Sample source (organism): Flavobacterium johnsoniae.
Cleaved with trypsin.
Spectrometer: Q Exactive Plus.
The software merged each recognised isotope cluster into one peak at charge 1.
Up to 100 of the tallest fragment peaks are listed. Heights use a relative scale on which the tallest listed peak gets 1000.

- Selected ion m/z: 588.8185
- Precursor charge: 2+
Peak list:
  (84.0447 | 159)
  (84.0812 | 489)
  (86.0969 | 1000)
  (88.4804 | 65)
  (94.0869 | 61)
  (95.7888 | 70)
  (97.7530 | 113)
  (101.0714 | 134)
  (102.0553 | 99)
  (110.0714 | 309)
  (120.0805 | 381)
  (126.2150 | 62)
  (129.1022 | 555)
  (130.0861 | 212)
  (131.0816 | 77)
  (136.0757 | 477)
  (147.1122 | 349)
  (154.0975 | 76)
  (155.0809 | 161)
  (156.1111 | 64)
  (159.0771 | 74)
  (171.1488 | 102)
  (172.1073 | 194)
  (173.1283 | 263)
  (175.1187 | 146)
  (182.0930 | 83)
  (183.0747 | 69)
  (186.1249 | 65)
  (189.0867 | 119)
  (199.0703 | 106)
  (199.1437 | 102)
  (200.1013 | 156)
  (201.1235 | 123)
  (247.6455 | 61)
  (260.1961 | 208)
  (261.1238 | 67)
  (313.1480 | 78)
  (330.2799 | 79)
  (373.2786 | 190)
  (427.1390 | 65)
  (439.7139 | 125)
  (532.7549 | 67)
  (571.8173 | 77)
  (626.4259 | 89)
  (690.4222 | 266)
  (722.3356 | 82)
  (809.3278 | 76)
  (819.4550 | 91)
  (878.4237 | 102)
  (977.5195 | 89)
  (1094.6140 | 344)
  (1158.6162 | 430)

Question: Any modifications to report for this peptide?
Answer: Yes, the following: oxidation on M7.

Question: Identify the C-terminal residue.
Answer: Lysine (K)

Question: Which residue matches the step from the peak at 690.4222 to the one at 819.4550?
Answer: The spacing comes out at 129.0328. That corresponds to glutamate (E), residue mass 129.0426.

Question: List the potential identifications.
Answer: QAASEGM(ox)ILLK (99%)

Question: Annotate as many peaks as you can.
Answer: 84.0447 imm(E-H2O) | 84.0812 imm(K-NH3) | 86.0969 imm(L/I) | 101.0714 a1+ | 102.0553 imm(E) | 129.1022 y1-H2O+ | 130.0861 y1-NH3+ | 147.1122 y1+ | 172.1073 a2+ | 182.0930 b2-H2O+ | 183.0747 b2-NH3+ | 200.1013 b2+ | 260.1961 y2+ | 373.2786 y3+ | 690.4222 y6+ | 819.4550 y7+ | 977.5195 y9+

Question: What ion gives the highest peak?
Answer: You are looking at imm(L/I) at m/z 86.0969, which corresponds to the immonium ion of leucine or isoleucine.

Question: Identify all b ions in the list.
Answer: b2.

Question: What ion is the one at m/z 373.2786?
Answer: Peak m/z 373.2786 -> y3+: the last 3 residues (LLK), charge 1+.